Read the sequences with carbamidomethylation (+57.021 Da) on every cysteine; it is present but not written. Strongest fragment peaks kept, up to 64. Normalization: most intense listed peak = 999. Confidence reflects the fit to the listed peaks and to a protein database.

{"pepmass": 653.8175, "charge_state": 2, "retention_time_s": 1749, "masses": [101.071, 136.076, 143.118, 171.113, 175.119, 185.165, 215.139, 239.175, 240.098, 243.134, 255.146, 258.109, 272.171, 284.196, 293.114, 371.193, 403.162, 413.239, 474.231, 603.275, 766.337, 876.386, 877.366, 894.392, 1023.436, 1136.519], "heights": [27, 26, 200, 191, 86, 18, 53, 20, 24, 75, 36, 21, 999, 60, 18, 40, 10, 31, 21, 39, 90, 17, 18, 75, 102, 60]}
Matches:
#1 AVIEQYESDPR - very high
Molecular formula: C56H87N15O21 | Calculated monoisotopic mass: 1305.6201 Da | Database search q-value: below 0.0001 | Observed mass: 1305.620 Da
Peak assignments: y2 at 272.171, a2 at 143.118, b2 at 171.113, y8 at 1023.436, y6 at 766.337, y1 at 175.119, IE internal at 243.134, y7 at 894.392, y9 at 1136.519, b3 at 284.196, IE-CO internal at 215.139, IEQ internal at 371.193, y5 at 603.275, y2-NH3 at 255.146, b4 at 413.239, immonium Q at 101.071, immonium Y at 136.076, EQ-H2O internal at 240.098, EQ internal at 258.109, y4 at 474.231, YE internal at 293.114, y7-NH3 at 877.366, y7-H2O at 876.386

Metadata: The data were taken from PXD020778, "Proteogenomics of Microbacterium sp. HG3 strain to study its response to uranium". The sample was obtained from Microbacterium sp. Recorded for this sample: strain: HG3. Proteolysis was carried out with trypsin. Mass spectrometer used: Q Exactive HF.